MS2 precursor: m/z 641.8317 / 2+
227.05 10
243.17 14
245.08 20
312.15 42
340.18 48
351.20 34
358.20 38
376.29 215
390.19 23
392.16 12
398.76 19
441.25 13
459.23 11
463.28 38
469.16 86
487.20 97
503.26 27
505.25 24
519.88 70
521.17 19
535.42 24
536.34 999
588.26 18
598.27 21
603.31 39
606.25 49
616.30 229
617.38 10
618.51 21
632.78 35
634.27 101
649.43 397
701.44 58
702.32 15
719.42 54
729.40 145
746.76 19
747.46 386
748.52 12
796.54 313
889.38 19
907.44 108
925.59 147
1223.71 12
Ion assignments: 376.29 [y1 +K(+229.16)], 536.34 [y2 +C(+57.02)], 649.43 [y3 +I], 796.54 [y4 +F], 925.59 [y5 +E], 463.28 [y5(2+)], 519.88 [y6(2+) +I], 245.08 [b2 +ED], 358.20 [b3 +I], 487.20 [b4 +E], 634.27 [b5 +F], 747.46 [b6 +I], 907.44 [b7 +C(+57.02)], 227.05 [b2-H2O], 340.18 [b3-H2O], 469.16 [b4-H2O], 616.30 [b5-H2O], 729.40 [b6-H2O], 889.38 [b7-H2O], 606.25 [a5], 719.42 [a6], 632.78 [precursor-H2O(2+)], 617.38 [b5-H2O 13C], 748.52 [b6 13C]
Hits:
* EDIEFIC(+57.02)K(+229.16)	99%
Modified residues: carbamidomethylation on C7 and a TMT 6/10/11-plex tag on K8; Formula: C54[13C]4H92N11[15N]O18S; Calculated monoisotopic mass: 1281.6478 Da; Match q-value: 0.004; Order not fixed by the main ion series: E1-D2

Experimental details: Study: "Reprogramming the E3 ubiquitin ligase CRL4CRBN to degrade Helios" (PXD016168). Taxonomy: Homo sapiens. Sample details: run type: fraction series; strain: Jurkat; material: cells; health: T-cell acute lymphoblastic leukemia cell line; time: 4 hours; tmt channels: vehicle (DMSO) x3, ALV1 1 µM, ALV2 1 µM; fraction: 10. Protein cleavage by trypsin. Instrument = Orbitrap Fusion Lumos; fragmentation = CID. Fragment masses are of low resolution, good to about 0.5 m/z.